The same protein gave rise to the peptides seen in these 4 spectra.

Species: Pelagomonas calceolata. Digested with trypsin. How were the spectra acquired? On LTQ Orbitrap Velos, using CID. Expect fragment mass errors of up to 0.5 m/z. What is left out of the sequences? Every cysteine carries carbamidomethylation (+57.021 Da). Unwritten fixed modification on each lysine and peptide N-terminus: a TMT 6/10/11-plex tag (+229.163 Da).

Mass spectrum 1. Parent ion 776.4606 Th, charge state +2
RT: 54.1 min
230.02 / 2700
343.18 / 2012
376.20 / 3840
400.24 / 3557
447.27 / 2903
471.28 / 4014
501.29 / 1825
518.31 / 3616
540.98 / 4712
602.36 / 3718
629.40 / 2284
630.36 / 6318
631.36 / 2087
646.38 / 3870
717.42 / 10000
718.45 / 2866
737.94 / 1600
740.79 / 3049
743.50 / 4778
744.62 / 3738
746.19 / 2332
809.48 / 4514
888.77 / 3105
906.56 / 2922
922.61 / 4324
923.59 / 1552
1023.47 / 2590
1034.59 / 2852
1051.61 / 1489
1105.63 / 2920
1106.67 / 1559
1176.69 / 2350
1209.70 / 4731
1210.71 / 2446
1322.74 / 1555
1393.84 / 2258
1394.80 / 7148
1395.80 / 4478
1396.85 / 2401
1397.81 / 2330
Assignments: b4 (630.36) | b5 (743.50) | y9 (1209.70) | y5 (809.48) | y6 (922.61) | y4 (646.38) | y1 (376.20) | a4 (602.36) | y3 (518.31) | b2 (400.24) | b6 (906.56) | b8 (1105.63) | y2 (447.27) | b7 (1034.59) | y9 isotope (1210.71) | b9 (1176.69) | y4-NH3 (629.40) | b4 isotope (631.36) | b1 (343.18) | b3 (501.29) | b8 isotope (1106.67) | y6 isotope (923.59) | y7 (1051.61)
Best match: IGTELYQAAK, probability 99%

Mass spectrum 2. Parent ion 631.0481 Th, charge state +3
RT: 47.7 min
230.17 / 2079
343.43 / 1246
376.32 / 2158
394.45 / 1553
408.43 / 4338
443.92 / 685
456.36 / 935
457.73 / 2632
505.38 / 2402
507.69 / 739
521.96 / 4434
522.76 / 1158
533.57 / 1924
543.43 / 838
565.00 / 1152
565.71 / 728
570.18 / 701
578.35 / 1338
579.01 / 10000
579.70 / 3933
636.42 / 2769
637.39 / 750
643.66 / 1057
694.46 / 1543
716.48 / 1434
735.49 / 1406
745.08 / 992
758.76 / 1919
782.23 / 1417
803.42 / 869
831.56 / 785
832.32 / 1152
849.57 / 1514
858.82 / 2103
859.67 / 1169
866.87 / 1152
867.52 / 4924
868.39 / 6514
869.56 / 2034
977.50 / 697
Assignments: b6++ (579.01) | b5++ or y9+++ (521.96) | b3++ (408.43) | y3 (636.42) | y2 (505.38) | y1 (376.32) | b9++ (758.76) | y5 (849.57) | y9++ (782.23) | y4 (735.49) | y5-H2O (831.56) | y3 isotope (637.39) | y6 (977.50)
Best match: VKEVQNVMEK, probability 99%

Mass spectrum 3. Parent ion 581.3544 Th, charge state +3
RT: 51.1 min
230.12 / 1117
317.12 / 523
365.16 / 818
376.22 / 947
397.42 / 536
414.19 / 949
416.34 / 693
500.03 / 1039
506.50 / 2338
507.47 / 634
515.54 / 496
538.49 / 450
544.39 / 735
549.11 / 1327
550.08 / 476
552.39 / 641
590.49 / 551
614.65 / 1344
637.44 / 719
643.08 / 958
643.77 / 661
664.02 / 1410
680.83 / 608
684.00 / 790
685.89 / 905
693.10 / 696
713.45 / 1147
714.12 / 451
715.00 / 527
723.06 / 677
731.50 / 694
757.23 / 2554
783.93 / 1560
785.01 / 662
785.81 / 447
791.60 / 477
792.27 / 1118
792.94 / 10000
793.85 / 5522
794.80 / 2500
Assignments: y4++ (506.50) | y7++ (664.02) | y6++ (614.65) | y8++ or b5-H2O (713.45) | y1 (376.22) | b8++ (684.00) | b5 (731.50) | b2 (416.34) | b1 (317.12) | b3 (515.54)
Best match: SVVSEFMKK, probability 99%

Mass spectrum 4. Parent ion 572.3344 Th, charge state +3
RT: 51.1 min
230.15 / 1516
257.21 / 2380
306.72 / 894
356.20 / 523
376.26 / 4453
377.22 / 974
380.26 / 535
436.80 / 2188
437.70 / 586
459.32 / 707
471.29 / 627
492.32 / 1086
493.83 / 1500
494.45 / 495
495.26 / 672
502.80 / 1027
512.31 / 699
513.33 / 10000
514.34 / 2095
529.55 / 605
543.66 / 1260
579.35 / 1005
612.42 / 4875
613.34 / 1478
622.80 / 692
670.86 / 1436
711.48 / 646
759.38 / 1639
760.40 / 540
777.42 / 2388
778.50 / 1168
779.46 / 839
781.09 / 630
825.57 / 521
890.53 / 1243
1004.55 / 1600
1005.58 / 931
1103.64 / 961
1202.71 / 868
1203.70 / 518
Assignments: y2 (513.33) | y3 (612.42) | y1 (376.26) | b5 (777.42) | y2++ (257.21) | b6-H2O++ (436.80) | y2 isotope (514.34) | b5-H2O (759.38) | b7 (1004.55) | b7-H2O++ (493.83) | y3 isotope (613.34) | b6 (890.53) | b5 isotope (778.50) | b2 (492.32) | b7++ (502.80) | b3 (579.35) | b8 (1103.64) | b7 isotope (1005.58) | y3++ (306.72) | b9 (1202.71) | y2-H2O (495.26) | y4 (711.48) | b5-H2O isotope (760.40) | b5-H2O++ (380.26) | y4++ (356.20) | y5 (825.57) | b9 isotope (1203.70)
Best match: FDSPTLNVVHK, probability 99%

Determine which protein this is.
magnesium chelatase (PCAL00307_LOCUS4578, A0A7S3ZNS4).

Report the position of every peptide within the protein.
IGTELYQAAK (66-75), SVVSEFMKK (202-210), FDSPTLNVVHK (580-590), VKEVQNVMEK (921-930).

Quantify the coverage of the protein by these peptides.
40 of 1402 residues covered (3%).